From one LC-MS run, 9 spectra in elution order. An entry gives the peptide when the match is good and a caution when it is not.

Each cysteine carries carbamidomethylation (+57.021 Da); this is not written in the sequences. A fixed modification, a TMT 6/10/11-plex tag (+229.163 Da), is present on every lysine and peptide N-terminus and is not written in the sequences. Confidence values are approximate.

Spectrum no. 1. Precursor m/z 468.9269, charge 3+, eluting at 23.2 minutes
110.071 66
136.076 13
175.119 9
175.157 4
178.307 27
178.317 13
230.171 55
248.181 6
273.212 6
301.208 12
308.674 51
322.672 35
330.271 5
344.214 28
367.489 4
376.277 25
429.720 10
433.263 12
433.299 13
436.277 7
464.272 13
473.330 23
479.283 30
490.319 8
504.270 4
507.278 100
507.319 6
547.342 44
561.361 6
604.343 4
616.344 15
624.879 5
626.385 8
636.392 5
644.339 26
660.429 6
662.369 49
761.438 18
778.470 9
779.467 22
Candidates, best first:
1. NYHVDGNK, probability 98%
Elemental formula: C56[13C]8H99N15[15N]2O18
Precursor error: +1.8 ppm
Bond coverage: 7 of 7
Explained peaks: 376.277 = y1; 490.319 = y2; 547.342 = y3; 662.369 = y4; 761.438 = y5; 344.214 = b1; 507.278 = b2; 644.339 = b3; 322.672 = b3^2+; 429.720 = b5^2+; 479.283 = a2; 616.344 = a3; 110.071 = imm(H); 136.076 = imm(Y); 230.171 = whole tag

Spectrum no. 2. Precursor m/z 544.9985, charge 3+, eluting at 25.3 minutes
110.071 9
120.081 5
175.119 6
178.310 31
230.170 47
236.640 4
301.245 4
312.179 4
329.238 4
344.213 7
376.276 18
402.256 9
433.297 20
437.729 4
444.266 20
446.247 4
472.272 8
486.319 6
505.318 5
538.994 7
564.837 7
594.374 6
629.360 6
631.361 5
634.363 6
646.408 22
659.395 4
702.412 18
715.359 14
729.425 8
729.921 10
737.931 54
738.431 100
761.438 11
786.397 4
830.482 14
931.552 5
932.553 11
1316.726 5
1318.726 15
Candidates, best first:
1. SEKVEPEK, probability 45%
Explained peaks: 376.276 = y1; 505.318 = y2; 830.482 = y5; 594.374 = y6^2+; 446.247 = b2; 402.256 = b3^2+; 564.837 = b6^2+; 629.360 = b7^2+; 538.994 = precursor-18^3+; 230.170 = whole tag

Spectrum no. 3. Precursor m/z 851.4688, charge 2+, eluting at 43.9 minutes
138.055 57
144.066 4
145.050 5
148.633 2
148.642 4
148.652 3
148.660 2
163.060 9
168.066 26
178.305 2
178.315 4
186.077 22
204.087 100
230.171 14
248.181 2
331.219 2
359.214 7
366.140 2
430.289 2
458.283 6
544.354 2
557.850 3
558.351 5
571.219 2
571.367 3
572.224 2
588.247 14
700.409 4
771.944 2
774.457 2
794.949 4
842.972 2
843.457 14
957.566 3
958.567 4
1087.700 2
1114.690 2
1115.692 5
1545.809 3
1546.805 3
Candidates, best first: unidentified

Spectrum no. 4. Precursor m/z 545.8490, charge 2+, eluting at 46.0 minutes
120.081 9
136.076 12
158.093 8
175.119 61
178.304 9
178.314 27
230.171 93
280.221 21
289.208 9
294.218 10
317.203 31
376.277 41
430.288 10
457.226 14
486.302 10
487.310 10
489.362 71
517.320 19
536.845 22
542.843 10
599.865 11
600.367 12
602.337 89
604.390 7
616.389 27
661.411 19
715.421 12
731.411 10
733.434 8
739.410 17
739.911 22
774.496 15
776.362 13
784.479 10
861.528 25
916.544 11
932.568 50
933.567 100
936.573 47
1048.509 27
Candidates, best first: unidentified

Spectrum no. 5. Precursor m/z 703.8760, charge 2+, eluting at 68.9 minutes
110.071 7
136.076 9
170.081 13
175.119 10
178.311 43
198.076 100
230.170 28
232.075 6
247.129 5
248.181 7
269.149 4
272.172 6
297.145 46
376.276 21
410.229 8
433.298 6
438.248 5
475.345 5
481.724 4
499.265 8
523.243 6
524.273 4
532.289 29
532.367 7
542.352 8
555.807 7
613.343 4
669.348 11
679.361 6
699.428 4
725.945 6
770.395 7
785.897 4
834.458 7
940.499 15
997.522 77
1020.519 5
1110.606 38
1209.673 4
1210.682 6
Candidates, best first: no reliable match

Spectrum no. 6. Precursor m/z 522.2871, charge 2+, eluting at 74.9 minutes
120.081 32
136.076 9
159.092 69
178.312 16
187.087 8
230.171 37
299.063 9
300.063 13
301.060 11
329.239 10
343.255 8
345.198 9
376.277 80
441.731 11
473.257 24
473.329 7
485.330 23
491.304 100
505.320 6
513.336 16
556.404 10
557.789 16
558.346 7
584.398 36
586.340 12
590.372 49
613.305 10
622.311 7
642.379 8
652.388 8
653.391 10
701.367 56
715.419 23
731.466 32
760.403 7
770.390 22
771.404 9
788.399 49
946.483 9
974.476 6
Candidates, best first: unidentified
Part of the spectrum fits: DQLDSWVDK [z=3] - 376.277 = y1; 473.257 = b2; 491.304 = y2; 586.340 = b3; 590.372 = y3; 701.367 = b4; 788.399 = b5; 974.476 = b6

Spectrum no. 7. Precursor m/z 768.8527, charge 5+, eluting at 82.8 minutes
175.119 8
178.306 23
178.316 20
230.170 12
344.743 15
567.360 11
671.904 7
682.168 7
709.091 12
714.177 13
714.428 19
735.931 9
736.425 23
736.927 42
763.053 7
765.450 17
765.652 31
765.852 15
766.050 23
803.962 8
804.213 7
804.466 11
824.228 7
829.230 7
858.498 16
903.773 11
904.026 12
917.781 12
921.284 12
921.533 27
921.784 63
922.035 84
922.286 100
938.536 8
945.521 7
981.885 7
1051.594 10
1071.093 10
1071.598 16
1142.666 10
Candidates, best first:
1. TKPLESVEKPVNDEKLENSASVLIQR, probability 65%
Explained peaks: 175.119 = y1; 858.498 = y13^2+; 1071.093 = y17^2+; 938.536 = y21^3+; 1051.594 = y24^3+; 344.743 = b2^2+; 671.904 = b8^2+; 567.360 = b9^3+; 709.091 = b13^3+; 765.450 = precursor-17^5+; 230.170 = whole tag; 765.652 = precursor-17^5+ isotope; 765.852 = precursor-17^5+ 2nd isotope; 766.050 = precursor-17^5+ 3rd isotope; 1071.598 = y17^2+ isotope

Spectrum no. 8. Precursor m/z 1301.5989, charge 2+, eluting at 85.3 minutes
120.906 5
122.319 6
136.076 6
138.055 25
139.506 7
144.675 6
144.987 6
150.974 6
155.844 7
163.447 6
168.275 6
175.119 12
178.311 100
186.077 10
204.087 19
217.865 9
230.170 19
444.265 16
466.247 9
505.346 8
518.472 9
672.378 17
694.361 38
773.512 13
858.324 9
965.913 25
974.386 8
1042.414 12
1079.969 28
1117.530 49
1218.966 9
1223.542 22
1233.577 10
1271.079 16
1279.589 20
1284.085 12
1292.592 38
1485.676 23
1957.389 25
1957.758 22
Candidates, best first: none found

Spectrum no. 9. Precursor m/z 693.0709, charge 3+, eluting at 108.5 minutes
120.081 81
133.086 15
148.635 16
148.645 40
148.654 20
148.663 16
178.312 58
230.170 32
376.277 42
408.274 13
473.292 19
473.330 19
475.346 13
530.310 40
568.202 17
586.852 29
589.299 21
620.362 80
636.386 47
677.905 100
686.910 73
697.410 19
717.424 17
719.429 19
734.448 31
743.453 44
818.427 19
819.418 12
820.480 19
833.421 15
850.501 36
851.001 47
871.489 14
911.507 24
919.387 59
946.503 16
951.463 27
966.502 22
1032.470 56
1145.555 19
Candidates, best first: unassigned

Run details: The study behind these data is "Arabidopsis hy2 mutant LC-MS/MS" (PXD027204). The analysed material came from Arabidopsis thaliana. Seedlings lysed in urea/SDS buffer, FASP digestion, TMT6 labelling, offline pre-fractionation on Ultimate 3000, nano-LC-MS/MS on Orbitrap Fusion Lumos with EASY-nLC; Proteome Discoverer 2.1 and Scaffold Q+. Sample details: strain: Col-4; material: seedlings; genotype: wild type; medium: half-strength Murashige and Skoog, 1% sucrose, agar; fraction: 5. Peptides were generated by digestion with trypsin. The spectra come from Orbitrap Fusion Lumos, and fragmentation was by HCD.